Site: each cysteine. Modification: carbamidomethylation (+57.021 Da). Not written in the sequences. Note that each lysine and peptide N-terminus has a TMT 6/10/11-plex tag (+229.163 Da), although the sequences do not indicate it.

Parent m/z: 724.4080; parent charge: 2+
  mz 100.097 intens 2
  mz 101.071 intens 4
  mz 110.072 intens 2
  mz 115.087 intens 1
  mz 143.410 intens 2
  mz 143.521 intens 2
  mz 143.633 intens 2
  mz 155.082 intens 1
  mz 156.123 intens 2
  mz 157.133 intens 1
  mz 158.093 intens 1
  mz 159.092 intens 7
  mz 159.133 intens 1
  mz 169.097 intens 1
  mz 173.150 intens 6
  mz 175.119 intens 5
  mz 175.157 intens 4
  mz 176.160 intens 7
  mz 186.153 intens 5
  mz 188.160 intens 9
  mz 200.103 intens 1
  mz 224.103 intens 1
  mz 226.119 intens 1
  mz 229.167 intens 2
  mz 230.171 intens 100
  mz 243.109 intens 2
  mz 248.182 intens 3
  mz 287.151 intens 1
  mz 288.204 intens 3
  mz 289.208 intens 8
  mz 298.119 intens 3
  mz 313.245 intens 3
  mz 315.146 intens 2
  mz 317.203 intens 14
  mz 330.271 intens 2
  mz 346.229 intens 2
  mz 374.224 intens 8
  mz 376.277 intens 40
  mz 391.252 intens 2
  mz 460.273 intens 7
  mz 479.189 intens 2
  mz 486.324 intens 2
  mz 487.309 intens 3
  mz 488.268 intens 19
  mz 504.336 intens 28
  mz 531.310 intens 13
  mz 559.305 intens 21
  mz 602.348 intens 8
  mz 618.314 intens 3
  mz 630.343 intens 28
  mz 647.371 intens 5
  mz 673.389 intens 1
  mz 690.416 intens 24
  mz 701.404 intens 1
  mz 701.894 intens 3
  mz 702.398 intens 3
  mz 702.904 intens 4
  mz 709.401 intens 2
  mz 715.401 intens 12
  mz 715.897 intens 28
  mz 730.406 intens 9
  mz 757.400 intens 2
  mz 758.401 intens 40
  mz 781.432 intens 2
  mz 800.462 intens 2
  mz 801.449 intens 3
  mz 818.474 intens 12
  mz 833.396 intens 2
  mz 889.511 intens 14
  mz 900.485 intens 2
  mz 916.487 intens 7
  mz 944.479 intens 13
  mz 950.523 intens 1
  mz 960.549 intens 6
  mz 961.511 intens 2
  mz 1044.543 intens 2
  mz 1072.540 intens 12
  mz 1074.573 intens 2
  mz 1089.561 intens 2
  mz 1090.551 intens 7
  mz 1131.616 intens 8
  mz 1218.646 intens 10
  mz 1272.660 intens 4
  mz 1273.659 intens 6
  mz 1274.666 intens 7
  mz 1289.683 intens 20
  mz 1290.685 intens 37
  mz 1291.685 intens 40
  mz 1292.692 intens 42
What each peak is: 230.171 tag ion; 376.277 y1; 758.401 b6; 630.343 b5; 715.897 p-NH3 2+; 504.336 y2; 690.416 y3; 559.305 b4; 488.268 b3; 889.511 y5; 317.203 b1; 531.310 a4; 944.479 b7; 818.474 y4; 1072.540 b8; 715.401 p-H2O 2+; 730.406 a6; 602.348 a5; 1131.616 y8; 289.208 a1; 374.224 b2; 159.092 immonium W; 460.273 a3; 916.487 a7; 960.549 y6; 101.071 immonium Q; 801.449 y4-NH3; 487.309 y2-NH3; 346.229 a2; 1044.543 a8; 243.109 internal GNA; 800.462 y4-H2O; 315.146 internal QW; 486.324 y2-H2O; 673.389 y3-NH3; 287.151 internal QW-CO; 200.103 internal AQ
Match: SGNAAQWQK, probability 0.99
Modified residues: only the fixed ones
Chemical formula: C58[13C]8H104N16[15N]2O18
Calculated mass: 1446.7985 Da
Intensity explained: 64%
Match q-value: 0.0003
Protein's organism: Oreochromis niloticus
Residues the ladder does not order: none

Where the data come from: organism=Oreochromis niloticus niloticus. Recorded for this sample: fraction: 5. Digestion of the proteins employed trypsin. Setup: Q Exactive, HCD.